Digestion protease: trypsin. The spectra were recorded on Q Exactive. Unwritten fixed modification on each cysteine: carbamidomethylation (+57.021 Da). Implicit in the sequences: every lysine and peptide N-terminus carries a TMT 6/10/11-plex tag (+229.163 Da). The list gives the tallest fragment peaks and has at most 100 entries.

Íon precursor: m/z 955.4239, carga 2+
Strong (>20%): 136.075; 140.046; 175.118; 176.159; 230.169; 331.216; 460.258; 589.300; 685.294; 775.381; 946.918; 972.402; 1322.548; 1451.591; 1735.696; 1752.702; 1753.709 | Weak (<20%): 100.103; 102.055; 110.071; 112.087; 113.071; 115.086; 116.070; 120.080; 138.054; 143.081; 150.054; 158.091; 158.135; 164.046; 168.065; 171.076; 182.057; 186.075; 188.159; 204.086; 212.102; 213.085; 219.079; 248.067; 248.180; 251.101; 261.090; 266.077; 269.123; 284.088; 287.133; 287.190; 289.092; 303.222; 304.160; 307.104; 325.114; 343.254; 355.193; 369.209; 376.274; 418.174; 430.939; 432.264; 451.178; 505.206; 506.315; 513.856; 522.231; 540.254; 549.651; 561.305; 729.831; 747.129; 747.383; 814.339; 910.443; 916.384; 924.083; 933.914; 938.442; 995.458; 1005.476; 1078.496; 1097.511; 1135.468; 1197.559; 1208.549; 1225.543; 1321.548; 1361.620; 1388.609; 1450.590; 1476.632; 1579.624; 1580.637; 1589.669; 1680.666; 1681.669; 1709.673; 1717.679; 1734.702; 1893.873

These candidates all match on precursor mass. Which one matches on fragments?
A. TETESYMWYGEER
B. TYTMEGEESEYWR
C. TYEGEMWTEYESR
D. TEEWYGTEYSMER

(D)
Ion types: b and y; matched: 7 for A, 3 for B, 3 for C and 18 for D.

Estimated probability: 99%
Assignments: imm E = 102.055 | imm R-NH3 = 112.087 | imm Y = 136.075 | y(1)-NH3 = 158.091 | y(1) = 175.118 | cleaved tag = 230.169 | y(2)-NH3 = 287.133 | a(1) = 303.222 | y(2) = 304.160 | b(1) = 331.216 | y(3)-NH3 = 418.174 | a(2) = 432.264 | internal YGTE = 451.178 | b(2) = 460.258 | y(4)-NH3 = 505.206 | y(4) = 522.231 | a(3) = 561.305 | b(3) = 589.300 | y(5) = 685.294 | a(4) = 747.383 | b(4) = 775.381 | y(6) = 814.339 | a(5) = 910.443 | b(5) = 938.442 | precursor-NH3 2+ = 946.918 | y(8) = 972.402 | b(6) = 995.458 | b(7)-H2O = 1078.496 | y(9) = 1135.468 | a(8) = 1197.559 | b(8) = 1225.543 | y(10) = 1321.548 | b(9) = 1388.609 | y(11) = 1450.590 | y(12) = 1579.624